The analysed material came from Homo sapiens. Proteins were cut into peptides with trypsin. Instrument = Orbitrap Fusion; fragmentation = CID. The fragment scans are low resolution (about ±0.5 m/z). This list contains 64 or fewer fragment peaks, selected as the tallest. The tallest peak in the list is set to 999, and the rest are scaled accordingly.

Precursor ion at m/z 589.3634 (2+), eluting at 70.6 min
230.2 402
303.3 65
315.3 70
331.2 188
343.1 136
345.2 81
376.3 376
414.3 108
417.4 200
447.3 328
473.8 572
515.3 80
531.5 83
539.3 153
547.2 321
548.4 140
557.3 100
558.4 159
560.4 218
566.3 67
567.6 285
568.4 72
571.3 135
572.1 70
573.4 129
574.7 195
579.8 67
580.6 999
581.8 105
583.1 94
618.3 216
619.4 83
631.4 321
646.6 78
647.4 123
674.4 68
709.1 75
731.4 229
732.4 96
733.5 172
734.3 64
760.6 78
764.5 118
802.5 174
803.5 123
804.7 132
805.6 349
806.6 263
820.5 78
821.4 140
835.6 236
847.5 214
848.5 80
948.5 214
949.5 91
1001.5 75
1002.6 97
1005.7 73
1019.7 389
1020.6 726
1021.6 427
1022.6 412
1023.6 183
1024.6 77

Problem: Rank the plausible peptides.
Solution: (tmt)-TSEALAK(tmt)
How sure: confident
Other possibilities: none

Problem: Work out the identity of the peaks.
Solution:
  376.3 y1 +K(tmt)
  447.3 y2 +A
  560.4 y3 +L
  631.4 y4 +A
  760.6 y5 +E
  847.5 y6 +S
  331.2 b1 +(tmt)-T
  547.2 b3 +SE
  618.3 b4 +A
  731.4 b5 +L
  802.5 b6 +A
  303.3 a1
  580.6 p-H2O++
  548.4 b3 13C
  619.4 b4 13C
  732.4 b5 13C
  848.5 y6 13C

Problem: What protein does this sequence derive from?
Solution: Copper-transporting ATPase 1 (ATP7A, Q04656), residues 805 to 811; it is shared, with other genes numbering 1.

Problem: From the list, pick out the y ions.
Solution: y1, y2, y3, y4, y5 and y6.

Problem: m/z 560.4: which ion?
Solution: The ion observed at m/z 560.4 is y3. It represents the last 3 residues (LAK), charge 1+.